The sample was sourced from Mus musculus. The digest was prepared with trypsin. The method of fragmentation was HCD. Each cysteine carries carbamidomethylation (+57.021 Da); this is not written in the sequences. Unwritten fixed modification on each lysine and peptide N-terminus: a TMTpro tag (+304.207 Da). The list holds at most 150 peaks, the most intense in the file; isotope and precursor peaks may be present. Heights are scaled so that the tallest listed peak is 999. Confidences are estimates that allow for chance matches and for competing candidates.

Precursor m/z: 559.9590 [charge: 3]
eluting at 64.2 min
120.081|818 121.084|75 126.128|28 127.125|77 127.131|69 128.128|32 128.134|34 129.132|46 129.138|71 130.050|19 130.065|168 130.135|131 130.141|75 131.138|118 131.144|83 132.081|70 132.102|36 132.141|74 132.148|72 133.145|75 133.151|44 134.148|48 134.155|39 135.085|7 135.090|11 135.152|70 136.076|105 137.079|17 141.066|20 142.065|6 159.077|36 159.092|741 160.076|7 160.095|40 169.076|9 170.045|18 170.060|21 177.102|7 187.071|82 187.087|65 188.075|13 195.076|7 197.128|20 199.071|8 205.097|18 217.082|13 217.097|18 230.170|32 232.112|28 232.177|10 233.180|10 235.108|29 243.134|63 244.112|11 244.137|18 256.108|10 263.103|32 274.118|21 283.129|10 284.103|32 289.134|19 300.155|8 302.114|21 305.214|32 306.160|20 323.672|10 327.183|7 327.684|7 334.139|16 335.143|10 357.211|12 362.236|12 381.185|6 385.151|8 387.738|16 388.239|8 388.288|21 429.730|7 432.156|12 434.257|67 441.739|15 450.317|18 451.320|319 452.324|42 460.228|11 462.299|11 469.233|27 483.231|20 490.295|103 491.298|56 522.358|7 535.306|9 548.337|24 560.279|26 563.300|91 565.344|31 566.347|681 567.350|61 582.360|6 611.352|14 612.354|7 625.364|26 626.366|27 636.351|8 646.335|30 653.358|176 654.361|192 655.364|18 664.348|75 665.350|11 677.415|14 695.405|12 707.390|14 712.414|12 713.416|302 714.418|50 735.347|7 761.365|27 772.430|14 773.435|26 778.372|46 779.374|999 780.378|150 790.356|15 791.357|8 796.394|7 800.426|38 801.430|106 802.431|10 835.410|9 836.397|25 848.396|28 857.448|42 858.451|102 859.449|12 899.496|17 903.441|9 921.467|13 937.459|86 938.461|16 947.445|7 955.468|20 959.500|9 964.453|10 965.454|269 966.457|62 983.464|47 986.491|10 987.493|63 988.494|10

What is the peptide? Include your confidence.
EETDWFDK
Match confidence: 99%
Next best: none found

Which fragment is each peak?
451.320,y1 +K
566.347,y2 +D
713.416,y3 +F
357.211,y3^2
899.496,y4 +W
434.257,b1 +E
563.300,b2 +E
664.348,b3 +T
779.374,b4 +D
965.454,b5 +W
548.337,y2-H2O
695.405,y3-H2O
441.739,y4-NH3^2
646.335,b3-H2O
761.365,b4-H2O
947.445,b5-H2O
535.306,a2
636.351,a3
937.459,a5
199.071,int. TD-H2O
217.082,int. TD
235.108,int. FD-CO
263.103,int. FD
274.118,int. DW-CO
302.114,int. DW
120.081,imm(F)
159.092,imm(W)
305.214,intact tag
126.128,reporter ion
127.125,reporter ion
127.131,reporter ion
128.128,reporter ion
128.134,reporter ion
129.132,reporter ion
129.138,reporter ion
130.135,reporter ion
130.141,reporter ion
131.138,reporter ion
131.144,reporter ion
132.141,reporter ion
132.148,reporter ion
133.145,reporter ion
133.151,reporter ion
134.148,reporter ion
134.155,reporter ion
135.152,reporter ion
121.084,imm(F)+i
160.095,imm(W)+i
452.324,y1+i
567.350,y2+i
665.350,b3+i
714.418,y3+i
780.378,b4+i
938.461,a5+i
966.457,b5+i

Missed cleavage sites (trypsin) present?
Zero missed sites.

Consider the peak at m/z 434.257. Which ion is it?
m/z 434.257 is assigned as b1, that is, the first residue (E), charge 1+.